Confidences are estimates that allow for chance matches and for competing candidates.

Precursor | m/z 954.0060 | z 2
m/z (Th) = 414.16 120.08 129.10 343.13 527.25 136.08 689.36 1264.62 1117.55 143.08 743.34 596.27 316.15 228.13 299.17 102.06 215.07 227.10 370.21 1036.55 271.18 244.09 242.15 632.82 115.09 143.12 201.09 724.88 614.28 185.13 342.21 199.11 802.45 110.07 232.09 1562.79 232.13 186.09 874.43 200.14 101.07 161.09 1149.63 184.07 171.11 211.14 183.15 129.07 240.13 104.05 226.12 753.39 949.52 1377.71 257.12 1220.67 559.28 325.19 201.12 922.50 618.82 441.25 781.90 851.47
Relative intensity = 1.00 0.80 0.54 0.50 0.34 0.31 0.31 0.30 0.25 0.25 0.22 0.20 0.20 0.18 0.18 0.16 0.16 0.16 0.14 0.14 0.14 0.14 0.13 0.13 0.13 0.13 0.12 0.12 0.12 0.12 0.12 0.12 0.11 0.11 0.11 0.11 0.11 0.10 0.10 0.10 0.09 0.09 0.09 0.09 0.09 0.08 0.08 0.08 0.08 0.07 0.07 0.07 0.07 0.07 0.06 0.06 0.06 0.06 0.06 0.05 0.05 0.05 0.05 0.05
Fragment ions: imm(Q) = 101.07 | imm(F) = 120.08 | internal AG = 129.07 | y2-H2O = 143.08 | internal GI-CO = 143.12 | y2 = 161.09 | internal GI = 171.11 | internal AL = 185.13 | internal AGG = 186.09 | internal LS = 201.12 | b2 = 215.07 | internal GGI = 228.13 | y3 = 232.13 | internal LAG = 242.15 | internal DQ = 244.09 | internal LAGG = 299.17 | b3 = 343.13 | b4 = 414.16 | b5 = 527.25 | b10(2+) = 559.28 | b6-H2O = 596.27 | b6 = 614.28 | b11(2+) = 632.82 | b12(2+) = 689.36 | b13(2+) = 724.88 | b7-H2O = 743.34 | b14(2+) = 753.39 | b15(2+) = 781.90 | b8 = 874.43 | b10 = 1117.55 | b11 = 1264.62 | b12 = 1377.71 | b15 = 1562.79
Sequence: (ac)-GDQALSFLKDFLAGGIAAA (confidence 99%)
Elemental formula: C87H135N21O27 | Calculated monoisotopic mass: 1905.9836 Da | Share of listed intensity explained: 64% | Bonds covered: 14 of 18 | Protein: ADP/ATP translocase 1 (Slc25a4, P48962) | Protein positions: 2-20 | Taxon: Mus musculus | Stretches of unproven order: G1-D2, F7-L8, K9-D10

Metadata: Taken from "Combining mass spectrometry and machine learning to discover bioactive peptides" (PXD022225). Source species: Mus musculus. Sample details: material: brain; strain: C57BL/KS; genotype: Lepr db/+; health: lean control; time: age 15 weeks. Digestion enzyme: none used. Ions fragmented via HCD.